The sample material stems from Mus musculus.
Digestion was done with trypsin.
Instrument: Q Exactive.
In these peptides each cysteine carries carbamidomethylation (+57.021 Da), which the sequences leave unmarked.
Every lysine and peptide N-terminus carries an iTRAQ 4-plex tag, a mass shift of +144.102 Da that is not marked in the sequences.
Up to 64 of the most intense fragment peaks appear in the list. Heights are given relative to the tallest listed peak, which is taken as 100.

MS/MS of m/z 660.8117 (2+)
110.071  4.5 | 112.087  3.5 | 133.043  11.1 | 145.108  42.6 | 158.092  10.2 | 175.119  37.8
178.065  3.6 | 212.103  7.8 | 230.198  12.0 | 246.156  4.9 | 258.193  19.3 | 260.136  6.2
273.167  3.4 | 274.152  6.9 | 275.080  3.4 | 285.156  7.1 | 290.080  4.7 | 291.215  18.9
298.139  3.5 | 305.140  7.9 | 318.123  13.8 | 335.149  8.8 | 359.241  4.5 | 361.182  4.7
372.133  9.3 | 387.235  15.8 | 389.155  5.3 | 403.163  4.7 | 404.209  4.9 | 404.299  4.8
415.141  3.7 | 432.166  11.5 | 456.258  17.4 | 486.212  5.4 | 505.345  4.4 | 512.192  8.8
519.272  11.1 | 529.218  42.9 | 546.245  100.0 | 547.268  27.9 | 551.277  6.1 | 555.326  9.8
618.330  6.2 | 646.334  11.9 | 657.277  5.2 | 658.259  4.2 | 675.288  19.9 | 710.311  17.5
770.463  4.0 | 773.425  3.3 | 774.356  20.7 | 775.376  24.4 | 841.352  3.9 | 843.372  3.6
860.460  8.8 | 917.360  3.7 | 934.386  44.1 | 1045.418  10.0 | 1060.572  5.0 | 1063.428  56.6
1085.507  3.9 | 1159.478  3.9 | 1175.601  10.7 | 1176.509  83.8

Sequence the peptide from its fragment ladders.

Precursor m/z = 660.8117, charge = 2+, neutral mass = 1319.609 Da.

y series, C-terminal residue first, counted from water plus a proton (19.018):
y1 175.119: +156.101 = R
y2 335.149: +160.030 = C(+57.02)
y4 546.245: +211.096 = a gap, perhaps N + P
y5 675.288: +129.043 = E
y6 774.356: +99.068 = V
y7 934.386: +160.030 = C(+57.02)
y8 1063.428: +129.042 = E
Subtracting the last y ion from MH+: 257.19 = L/I with the terminal +144.10

b series from the N-terminal end, starting value H+ (1.007):
b1 258.193: +257.186 = L/I with the terminal +144.10
b2 387.235: +129.042 = E
b3 547.268: +160.033 = C(+57.02)
b4 646.334: +99.066 = V
b5 775.376: +129.042 = E

Putting the steps together: LECVE<gap 211.096>CR. This is not a full sequence. L is written for L/I.

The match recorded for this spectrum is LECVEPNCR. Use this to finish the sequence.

- PN: calculated 211.096, observed 211.096
The whole peptide comes to 1319.608 Da, against 1319.609 measured.

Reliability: almost certain
Ion assignments: 112.087 Imm-R-NH3; 133.043 Imm-C(cam); 145.108 intact tag; 158.092 y1-NH3; 175.119 y1; 212.103 internal-PN; 230.198 a1; 258.193 b1; 275.080 internal-NC; 290.080 internal-EC; 318.123 y2-NH3; 335.149 y2; 359.241 a2; 372.133 internal-PNC; 387.235 b2; 432.166 y3-NH3; 519.272 a3; 529.218 y4-NH3; 546.245 y4; 547.268 b3; 646.334 b4; 657.277 y5-H2O; 658.259 y5-NH3; 675.288 y5; 774.356 y6; 775.376 b5; 917.360 y7-NH3; 934.386 y7; 1045.418 y8-H2O; 1063.428 y8